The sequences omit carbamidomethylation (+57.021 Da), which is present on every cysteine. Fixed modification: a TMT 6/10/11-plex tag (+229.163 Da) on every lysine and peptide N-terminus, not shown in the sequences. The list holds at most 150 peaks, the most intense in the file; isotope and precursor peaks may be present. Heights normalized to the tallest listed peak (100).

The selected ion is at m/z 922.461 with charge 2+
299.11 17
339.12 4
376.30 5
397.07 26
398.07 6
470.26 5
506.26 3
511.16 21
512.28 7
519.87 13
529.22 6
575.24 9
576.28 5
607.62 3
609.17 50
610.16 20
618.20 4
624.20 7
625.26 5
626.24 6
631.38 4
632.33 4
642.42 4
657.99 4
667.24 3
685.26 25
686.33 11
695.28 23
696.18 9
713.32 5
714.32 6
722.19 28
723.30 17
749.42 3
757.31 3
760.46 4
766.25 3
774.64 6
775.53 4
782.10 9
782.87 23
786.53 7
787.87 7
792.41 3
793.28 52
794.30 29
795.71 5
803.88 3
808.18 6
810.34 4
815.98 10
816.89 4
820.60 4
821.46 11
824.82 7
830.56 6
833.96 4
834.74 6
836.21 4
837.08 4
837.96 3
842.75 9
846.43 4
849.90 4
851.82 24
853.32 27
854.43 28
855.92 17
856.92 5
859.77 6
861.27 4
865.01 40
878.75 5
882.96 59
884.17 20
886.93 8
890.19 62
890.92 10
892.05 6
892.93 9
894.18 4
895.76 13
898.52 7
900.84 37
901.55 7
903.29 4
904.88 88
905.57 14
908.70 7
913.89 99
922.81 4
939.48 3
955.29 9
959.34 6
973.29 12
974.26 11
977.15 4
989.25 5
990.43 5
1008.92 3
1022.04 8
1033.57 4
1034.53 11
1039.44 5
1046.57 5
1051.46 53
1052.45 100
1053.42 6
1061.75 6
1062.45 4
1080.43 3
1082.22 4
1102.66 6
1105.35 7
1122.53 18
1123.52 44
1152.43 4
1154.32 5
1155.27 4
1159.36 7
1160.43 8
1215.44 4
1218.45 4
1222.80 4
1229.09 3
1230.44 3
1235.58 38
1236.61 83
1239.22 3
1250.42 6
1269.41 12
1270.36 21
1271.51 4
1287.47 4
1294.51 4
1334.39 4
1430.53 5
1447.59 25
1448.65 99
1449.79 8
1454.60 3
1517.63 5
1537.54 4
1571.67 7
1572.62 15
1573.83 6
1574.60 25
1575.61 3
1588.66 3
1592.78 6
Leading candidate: S(ph)PDLAPTPAPQSTPR 99%
Modifications: phosphorylation on S1
Calculated monoisotopic mass: 1842.9080 Da
Intensity explained: 30%
Bond coverage: 8 of 14
Protein: Eukaryotic translation initiation factor 2A (EIF2A, Q9BY44)
Position in protein: 506-520
Measured neutral mass: 1842.907 Da
Residues the ladder does not order: P2-D3, P8-A9, P10-T13, P14-R15
Assigned peaks: 397.07 b1 | 398.07 b1 M+1 | 511.16 b3-H3PO4 | 512.28 b3-H3PO4 M+1 | 609.17 b3 | 610.16 b3 M+1 | 624.20 b4-H3PO4 | 685.26 y6 | 686.33 y6 M+1 | 695.28 b5-H3PO4 | 696.18 b5-H3PO4 M+1 | 722.19 b4 | 792.41 b6-H3PO4 | 793.28 b5 | 794.30 b5 M+1 | 853.32 y8 | 890.19 b6 | 973.29 b7-H2O | 990.43 b8-H3PO4 | 1034.53 y10-NH3 | 1051.46 y10 | 1122.53 y11 | 1235.58 y12 | 1447.59 y14 | 1454.60 b12-NH3 | 1571.67 b14-H3PO4 | 1572.62 b13

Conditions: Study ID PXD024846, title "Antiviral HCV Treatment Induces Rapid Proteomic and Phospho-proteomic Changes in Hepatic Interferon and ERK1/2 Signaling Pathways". Sample species: Homo sapiens. Spectra from Orbitrap Fusion. MS2 resolution: low (0.5 m/z tolerance).